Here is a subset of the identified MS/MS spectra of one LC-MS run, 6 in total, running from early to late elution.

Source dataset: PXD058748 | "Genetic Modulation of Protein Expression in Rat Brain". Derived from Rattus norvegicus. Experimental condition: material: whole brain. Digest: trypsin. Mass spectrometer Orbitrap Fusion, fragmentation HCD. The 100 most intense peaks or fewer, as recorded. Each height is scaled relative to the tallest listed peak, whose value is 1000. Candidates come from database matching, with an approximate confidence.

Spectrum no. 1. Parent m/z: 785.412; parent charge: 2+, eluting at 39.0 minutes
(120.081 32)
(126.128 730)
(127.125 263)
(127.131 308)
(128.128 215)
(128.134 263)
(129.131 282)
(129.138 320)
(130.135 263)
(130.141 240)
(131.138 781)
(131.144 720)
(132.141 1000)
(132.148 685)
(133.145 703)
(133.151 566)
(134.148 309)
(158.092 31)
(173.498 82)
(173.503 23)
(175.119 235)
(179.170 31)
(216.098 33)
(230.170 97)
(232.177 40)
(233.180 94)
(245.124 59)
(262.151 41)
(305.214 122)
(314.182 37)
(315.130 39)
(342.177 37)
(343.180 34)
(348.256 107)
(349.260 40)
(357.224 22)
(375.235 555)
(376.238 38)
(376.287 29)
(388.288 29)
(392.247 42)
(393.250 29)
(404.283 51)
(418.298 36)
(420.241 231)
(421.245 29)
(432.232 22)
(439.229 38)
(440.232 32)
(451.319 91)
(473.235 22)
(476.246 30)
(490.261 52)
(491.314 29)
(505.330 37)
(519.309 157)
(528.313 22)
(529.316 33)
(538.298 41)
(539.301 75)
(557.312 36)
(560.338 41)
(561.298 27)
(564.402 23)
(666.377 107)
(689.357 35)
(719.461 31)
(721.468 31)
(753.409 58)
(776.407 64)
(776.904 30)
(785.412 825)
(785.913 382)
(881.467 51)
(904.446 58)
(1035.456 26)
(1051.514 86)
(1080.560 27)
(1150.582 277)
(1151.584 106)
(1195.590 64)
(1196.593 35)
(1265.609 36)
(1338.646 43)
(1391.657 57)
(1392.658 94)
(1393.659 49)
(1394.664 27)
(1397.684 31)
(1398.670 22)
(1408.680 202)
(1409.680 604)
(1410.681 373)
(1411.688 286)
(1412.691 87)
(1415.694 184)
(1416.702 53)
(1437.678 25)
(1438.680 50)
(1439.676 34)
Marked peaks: 175.119 = y(1) +R | 262.151 = y(2) +S | 375.235 = y(3) +L | 490.261 = y(4) +D | 561.298 = y(5) +A | 689.357 = y(6) +Q | 904.446 = y(8) +SQ | 1051.514 = y(9) +F | 1150.582 = y(10) +V | 420.241 = b(1) +[TMTpro]-D | 519.309 = b(2) +V | 666.377 = b(3) +F | 753.409 = b(4) +S | 881.467 = b(5) +Q | 1080.560 = b(7) +QA | 1195.590 = b(8) +D | 158.092 = y(1)-NH3 | 245.124 = y(2)-NH3 | 357.224 = y(3)-H2O | 473.235 = y(4)-NH3 | 392.247 = a(1) | 491.314 = a(2) | 776.407 = p-H2O++ | 785.412 = p++ | 216.098 = internal-SQ | 315.130 = internal-QAD | 120.081 = Imm-F | 305.214 = whole tag | 126.128 = tag reporter | 127.125 = tag reporter | 127.131 = tag reporter | 128.128 = tag reporter | 128.134 = tag reporter | 129.131 = tag reporter | 129.138 = tag reporter | 130.135 = tag reporter | 130.141 = tag reporter | 131.138 = tag reporter | 131.144 = tag reporter | 132.141 = tag reporter | 132.148 = tag reporter | 133.145 = tag reporter | 133.151 = tag reporter | 134.148 = tag reporter | 376.238 = y(3) isotope | 421.245 = b(1) isotope | 776.904 = p-H2O++ isotope | 785.913 = p++ isotope | 1151.584 = y(10) isotope | 1196.593 = b(8) isotope
Match: [TMTpro]-DVFSQQADLSR (prob. 0.99)
Species: Rattus norvegicus

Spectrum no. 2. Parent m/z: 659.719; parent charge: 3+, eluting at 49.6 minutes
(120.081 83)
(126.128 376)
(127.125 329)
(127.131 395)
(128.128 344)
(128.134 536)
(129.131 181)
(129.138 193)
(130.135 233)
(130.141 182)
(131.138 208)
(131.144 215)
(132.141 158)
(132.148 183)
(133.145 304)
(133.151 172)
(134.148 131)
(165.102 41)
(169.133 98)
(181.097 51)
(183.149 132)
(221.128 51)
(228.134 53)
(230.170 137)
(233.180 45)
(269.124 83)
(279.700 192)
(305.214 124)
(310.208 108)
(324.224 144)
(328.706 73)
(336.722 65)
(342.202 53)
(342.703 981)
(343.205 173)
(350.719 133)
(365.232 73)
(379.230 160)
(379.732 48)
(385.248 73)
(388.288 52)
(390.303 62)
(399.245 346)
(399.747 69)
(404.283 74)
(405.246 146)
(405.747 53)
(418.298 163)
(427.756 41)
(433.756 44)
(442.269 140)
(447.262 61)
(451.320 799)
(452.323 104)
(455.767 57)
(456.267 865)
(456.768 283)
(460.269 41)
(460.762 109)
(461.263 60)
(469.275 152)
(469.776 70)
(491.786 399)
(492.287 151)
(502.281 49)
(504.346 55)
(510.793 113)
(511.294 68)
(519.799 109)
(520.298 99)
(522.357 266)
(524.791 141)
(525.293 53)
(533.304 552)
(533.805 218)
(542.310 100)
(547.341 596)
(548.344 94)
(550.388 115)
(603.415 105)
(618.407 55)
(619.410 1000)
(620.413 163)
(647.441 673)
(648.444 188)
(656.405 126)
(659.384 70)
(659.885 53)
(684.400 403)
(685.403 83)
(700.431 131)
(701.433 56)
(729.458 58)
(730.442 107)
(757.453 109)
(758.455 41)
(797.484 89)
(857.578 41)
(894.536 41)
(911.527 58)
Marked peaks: 451.320 = y(1) +K[TMTpro] | 522.357 = y(2) +A | 619.410 = y(3) +P | 310.208 = y(3)++ | 894.536 = y(5) +FQ | 418.298 = b(1) +[TMTpro]-I | 547.341 = b(2) +E | 684.400 = b(3) +H | 342.703 = b(3)++ | 797.484 = b(4) +L | 399.245 = b(4)++ | 911.527 = b(5) +N | 456.267 = b(5)++ | 491.786 = b(6)++ +A | 542.310 = b(7)++ +T | 504.346 = y(2)-H2O | 729.458 = y(4)-H2O | 730.442 = y(4)-NH3 | 447.262 = b(5)-H2O++ | 533.304 = b(7)-H2O++ | 390.303 = a(1) | 656.405 = a(3) | 228.134 = internal-LN | 120.081 = Imm-F | 305.214 = whole tag | 126.128 = tag reporter | 127.125 = tag reporter | 127.131 = tag reporter | 128.128 = tag reporter | 128.134 = tag reporter | 129.131 = tag reporter | 129.138 = tag reporter | 130.135 = tag reporter | 130.141 = tag reporter | 131.138 = tag reporter | 131.144 = tag reporter | 132.141 = tag reporter | 132.148 = tag reporter | 133.145 = tag reporter | 133.151 = tag reporter | 134.148 = tag reporter | 343.205 = b(3)++ isotope | 399.747 = b(4)++ isotope | 452.323 = y(1) isotope | 456.768 = b(5)++ isotope | 492.287 = b(6)++ isotope | 533.805 = b(7)-H2O++ isotope | 548.344 = b(2) isotope | 620.413 = y(3) isotope | 685.403 = b(3) isotope
Match: [TMTpro]-IEHLNATFQPAK[TMTpro] (prob. 0.99)

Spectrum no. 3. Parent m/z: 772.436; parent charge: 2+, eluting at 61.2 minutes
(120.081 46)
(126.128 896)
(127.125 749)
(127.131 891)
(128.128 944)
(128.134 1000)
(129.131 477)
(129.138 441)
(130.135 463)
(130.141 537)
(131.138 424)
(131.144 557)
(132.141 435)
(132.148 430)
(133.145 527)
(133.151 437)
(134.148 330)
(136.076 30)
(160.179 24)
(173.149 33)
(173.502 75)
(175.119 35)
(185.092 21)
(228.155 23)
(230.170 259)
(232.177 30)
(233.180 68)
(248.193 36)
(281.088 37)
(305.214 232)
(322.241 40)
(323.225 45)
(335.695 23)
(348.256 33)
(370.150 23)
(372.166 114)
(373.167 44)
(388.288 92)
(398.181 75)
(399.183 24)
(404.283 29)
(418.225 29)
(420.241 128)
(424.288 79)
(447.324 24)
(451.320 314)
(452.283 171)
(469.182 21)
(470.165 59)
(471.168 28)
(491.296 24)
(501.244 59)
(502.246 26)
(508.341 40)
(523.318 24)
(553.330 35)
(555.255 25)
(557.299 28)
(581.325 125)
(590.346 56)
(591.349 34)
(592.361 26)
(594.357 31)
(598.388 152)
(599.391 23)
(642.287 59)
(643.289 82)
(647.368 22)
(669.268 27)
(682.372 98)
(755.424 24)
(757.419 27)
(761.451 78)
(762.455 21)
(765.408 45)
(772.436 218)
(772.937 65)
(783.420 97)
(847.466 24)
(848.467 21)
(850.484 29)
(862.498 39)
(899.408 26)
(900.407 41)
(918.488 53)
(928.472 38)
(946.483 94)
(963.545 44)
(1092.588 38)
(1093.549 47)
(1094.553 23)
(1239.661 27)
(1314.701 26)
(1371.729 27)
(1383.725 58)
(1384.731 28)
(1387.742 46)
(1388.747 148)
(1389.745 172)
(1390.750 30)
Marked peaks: 451.320 = y(1) +K[TMTpro] | 598.388 = y(2) +F | 761.451 = y(3) +Y | 862.498 = y(4) +T | 963.545 = y(5) +T | 1092.588 = y(6) +E | 452.283 = b(1) +[TMTpro]-F | 581.325 = b(2) +E | 682.372 = b(3) +T | 783.420 = b(4) +T | 946.483 = b(5) +Y | 1093.549 = b(6) +F | 765.408 = b(4)-H2O | 928.472 = b(5)-H2O | 424.288 = a(1) | 553.330 = a(2) | 755.424 = a(4) | 918.488 = a(5) | 772.436 = p++ | 120.081 = Imm-F | 136.076 = Imm-Y | 305.214 = whole tag | 126.128 = tag reporter | 127.125 = tag reporter | 127.131 = tag reporter | 128.128 = tag reporter | 128.134 = tag reporter | 129.131 = tag reporter | 129.138 = tag reporter | 130.135 = tag reporter | 130.141 = tag reporter | 131.138 = tag reporter | 131.144 = tag reporter | 132.141 = tag reporter | 132.148 = tag reporter | 133.145 = tag reporter | 133.151 = tag reporter | 134.148 = tag reporter | 599.391 = y(2) isotope | 762.455 = y(3) isotope | 772.937 = p++ isotope | 1094.553 = b(6) isotope
Match: [TMTpro]-FETTYFK[TMTpro] (prob. 0.99)
Species: Rattus norvegicus

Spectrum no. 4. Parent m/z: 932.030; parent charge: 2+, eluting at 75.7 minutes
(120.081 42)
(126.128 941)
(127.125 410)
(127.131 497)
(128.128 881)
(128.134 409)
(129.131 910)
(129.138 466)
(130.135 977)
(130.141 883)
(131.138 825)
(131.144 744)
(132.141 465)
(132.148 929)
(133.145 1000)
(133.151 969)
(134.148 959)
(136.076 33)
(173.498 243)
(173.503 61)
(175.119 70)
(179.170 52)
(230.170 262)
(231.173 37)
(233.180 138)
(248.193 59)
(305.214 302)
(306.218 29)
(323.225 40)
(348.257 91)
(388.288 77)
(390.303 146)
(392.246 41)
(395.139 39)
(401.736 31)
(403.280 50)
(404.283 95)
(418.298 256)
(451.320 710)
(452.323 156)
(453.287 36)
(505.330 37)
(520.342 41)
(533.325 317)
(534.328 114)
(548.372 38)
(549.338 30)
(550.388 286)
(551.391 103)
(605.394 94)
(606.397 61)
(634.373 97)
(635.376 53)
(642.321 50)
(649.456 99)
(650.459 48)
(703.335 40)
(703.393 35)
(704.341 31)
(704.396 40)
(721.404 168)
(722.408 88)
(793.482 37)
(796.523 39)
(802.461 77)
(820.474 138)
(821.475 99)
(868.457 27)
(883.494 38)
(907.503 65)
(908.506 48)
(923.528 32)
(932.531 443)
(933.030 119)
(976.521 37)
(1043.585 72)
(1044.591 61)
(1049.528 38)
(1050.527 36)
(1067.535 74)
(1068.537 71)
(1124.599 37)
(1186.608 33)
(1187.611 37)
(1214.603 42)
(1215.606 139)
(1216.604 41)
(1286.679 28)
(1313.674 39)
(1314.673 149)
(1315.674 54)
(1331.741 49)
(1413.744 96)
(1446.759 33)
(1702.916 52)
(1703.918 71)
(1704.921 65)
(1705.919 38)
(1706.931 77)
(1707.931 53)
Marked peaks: 451.320 = y(1) +K[TMTpro] | 550.388 = y(2) +V | 649.456 = y(3) +V | 796.523 = y(4) +F | 1043.585 = y(6) +SC[Carbamidomethyl] | 418.298 = b(1) +[TMTpro]-L | 533.325 = b(2) +D | 634.373 = b(3) +T | 721.404 = b(4) +S | 820.474 = b(5) +V | 907.503 = b(6) +S | 1067.535 = b(7) +C[Carbamidomethyl] | 1214.603 = b(8) +F | 1313.674 = b(9) +V | 703.393 = b(4)-H2O | 802.461 = b(5)-H2O | 1049.528 = b(7)-H2O | 390.303 = a(1) | 505.330 = a(2) | 1186.608 = a(8) | 395.139 = internal-SC[Carbamidomethyl]F | 120.081 = Imm-F | 305.214 = whole tag | 126.128 = tag reporter | 127.125 = tag reporter | 127.131 = tag reporter | 128.128 = tag reporter | 128.134 = tag reporter | 129.131 = tag reporter | 129.138 = tag reporter | 130.135 = tag reporter | 130.141 = tag reporter | 131.138 = tag reporter | 131.144 = tag reporter | 132.141 = tag reporter | 132.148 = tag reporter | 133.145 = tag reporter | 133.151 = tag reporter | 134.148 = tag reporter | 306.218 = whole tag isotope | 452.323 = y(1) isotope | 534.328 = b(2) isotope | 551.391 = y(2) isotope | 635.376 = b(3) isotope | 650.459 = y(3) isotope | 722.408 = b(4) isotope | 821.475 = b(5) isotope | 908.506 = b(6) isotope | 1044.591 = y(6) isotope | 1050.527 = b(7)-H2O isotope | 1068.537 = b(7) isotope | 1187.611 = a(8) isotope
Match: [TMTpro]-LDTSVSC[Carbamidomethyl]FVVK[TMTpro] (prob. 0.99)
Species: Rattus norvegicus

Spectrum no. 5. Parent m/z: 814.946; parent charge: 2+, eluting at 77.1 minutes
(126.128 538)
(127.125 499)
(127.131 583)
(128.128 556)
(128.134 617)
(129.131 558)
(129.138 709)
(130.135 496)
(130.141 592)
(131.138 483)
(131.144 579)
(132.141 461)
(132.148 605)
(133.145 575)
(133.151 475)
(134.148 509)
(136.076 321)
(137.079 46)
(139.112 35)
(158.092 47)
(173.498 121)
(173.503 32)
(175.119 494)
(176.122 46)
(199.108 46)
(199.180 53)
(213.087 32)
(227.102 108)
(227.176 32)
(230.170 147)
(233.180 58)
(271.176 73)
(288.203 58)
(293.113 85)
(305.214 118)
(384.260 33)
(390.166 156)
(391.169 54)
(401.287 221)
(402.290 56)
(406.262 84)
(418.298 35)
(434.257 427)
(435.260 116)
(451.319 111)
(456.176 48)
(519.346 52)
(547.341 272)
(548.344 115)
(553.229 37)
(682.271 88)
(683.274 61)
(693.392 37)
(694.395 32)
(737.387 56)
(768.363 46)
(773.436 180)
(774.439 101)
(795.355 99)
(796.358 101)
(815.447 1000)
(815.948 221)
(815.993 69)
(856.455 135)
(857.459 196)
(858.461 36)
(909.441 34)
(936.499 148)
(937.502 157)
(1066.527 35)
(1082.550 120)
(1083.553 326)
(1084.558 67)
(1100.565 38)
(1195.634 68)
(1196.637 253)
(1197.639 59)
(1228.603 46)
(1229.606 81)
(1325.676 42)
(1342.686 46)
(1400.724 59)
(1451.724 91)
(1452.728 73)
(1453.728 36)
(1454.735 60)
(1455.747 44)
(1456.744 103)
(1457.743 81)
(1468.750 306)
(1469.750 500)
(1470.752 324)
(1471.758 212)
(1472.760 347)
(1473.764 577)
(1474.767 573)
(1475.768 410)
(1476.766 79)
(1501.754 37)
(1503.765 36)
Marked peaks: 175.119 = y(1) +R | 288.203 = y(2) +I | 401.287 = y(3) +L | 693.392 = y(5) +YE | 856.455 = y(6) +Y | 1082.550 = y(8) +PE | 1195.634 = y(9) +L | 434.257 = b(1) +[TMTpro]-E | 547.341 = b(2) +L | 773.436 = b(4) +PE | 936.499 = b(5) +Y | 1228.603 = b(7) +YE | 158.092 = y(1)-NH3 | 271.176 = y(2)-NH3 | 384.260 = y(3)-NH3 | 406.262 = a(1) | 519.346 = a(2) | 390.166 = internal-PEY | 456.176 = internal-EYY | 553.229 = internal-PEYY | 682.271 = internal-PEYYE | 795.355 = internal-PEYYEL | 136.076 = Imm-Y | 305.214 = whole tag | 126.128 = tag reporter | 127.125 = tag reporter | 127.131 = tag reporter | 128.128 = tag reporter | 128.134 = tag reporter | 129.131 = tag reporter | 129.138 = tag reporter | 130.135 = tag reporter | 130.141 = tag reporter | 131.138 = tag reporter | 131.144 = tag reporter | 132.141 = tag reporter | 132.148 = tag reporter | 133.145 = tag reporter | 133.151 = tag reporter | 134.148 = tag reporter | 137.079 = Imm-Y isotope | 176.122 = y(1) isotope | 391.169 = internal-PEY isotope | 402.290 = y(3) isotope | 435.260 = b(1) isotope | 548.344 = b(2) isotope | 683.274 = internal-PEYYE isotope | 694.395 = y(5) isotope | 774.439 = b(4) isotope | 796.358 = internal-PEYYEL isotope | 937.502 = b(5) isotope
Match: [TMTpro]-ELPEYYELIR (prob. 0.99)

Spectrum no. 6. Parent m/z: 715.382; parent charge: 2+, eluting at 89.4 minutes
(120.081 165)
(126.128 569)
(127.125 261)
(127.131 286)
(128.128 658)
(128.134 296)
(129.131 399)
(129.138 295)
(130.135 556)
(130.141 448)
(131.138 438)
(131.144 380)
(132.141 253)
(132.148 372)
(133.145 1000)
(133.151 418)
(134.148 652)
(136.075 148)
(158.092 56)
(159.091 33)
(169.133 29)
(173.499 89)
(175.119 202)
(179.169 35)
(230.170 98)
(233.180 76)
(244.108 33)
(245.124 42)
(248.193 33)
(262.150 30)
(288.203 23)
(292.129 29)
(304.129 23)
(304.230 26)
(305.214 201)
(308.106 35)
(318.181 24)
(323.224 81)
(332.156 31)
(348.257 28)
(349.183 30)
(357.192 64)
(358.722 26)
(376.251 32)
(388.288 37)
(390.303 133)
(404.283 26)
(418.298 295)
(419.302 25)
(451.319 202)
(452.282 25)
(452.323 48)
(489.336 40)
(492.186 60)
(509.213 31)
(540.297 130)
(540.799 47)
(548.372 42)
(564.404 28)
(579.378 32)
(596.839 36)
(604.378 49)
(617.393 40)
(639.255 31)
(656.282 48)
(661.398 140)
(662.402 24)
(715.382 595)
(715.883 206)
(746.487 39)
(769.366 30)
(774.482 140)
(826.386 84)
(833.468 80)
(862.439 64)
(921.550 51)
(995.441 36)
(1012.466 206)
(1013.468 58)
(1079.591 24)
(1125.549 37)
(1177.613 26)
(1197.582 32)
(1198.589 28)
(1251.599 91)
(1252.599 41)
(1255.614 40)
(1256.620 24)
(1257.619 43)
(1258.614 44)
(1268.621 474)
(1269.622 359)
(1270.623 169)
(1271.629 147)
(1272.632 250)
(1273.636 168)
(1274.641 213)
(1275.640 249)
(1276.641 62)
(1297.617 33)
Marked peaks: 175.119 = y(1) +R | 262.150 = y(2) +S | 349.183 = y(3) +S | 509.213 = y(4) +C[Carbamidomethyl] | 656.282 = y(5) +F | 769.366 = y(6) +L | 826.386 = y(7) +G | 1012.466 = y(8) +W | 418.298 = b(1) +[TMTpro]-L | 604.378 = b(2) +W | 661.398 = b(3) +G | 774.482 = b(4) +L | 921.550 = b(5) +F | 158.092 = y(1)-NH3 | 245.124 = y(2)-NH3 | 332.156 = y(3)-NH3 | 492.186 = y(4)-NH3 | 639.255 = y(5)-NH3 | 995.441 = y(8)-NH3 | 390.303 = a(1) | 746.487 = a(4) | 715.382 = p++ | 318.181 = internal-GLF | 357.192 = internal-WGL | 120.081 = Imm-F | 159.091 = Imm-W | 305.214 = whole tag | 126.128 = tag reporter | 127.125 = tag reporter | 127.131 = tag reporter | 128.128 = tag reporter | 128.134 = tag reporter | 129.131 = tag reporter | 129.138 = tag reporter | 130.135 = tag reporter | 130.141 = tag reporter | 131.138 = tag reporter | 131.144 = tag reporter | 132.141 = tag reporter | 132.148 = tag reporter | 133.145 = tag reporter | 133.151 = tag reporter | 134.148 = tag reporter | 419.302 = b(1) isotope | 662.402 = b(3) isotope | 715.883 = p++ isotope | 1013.468 = y(8) isotope
Match: [TMTpro]-LWGLFC[Carbamidomethyl]SSR (prob. 0.99)
Species: Rattus norvegicus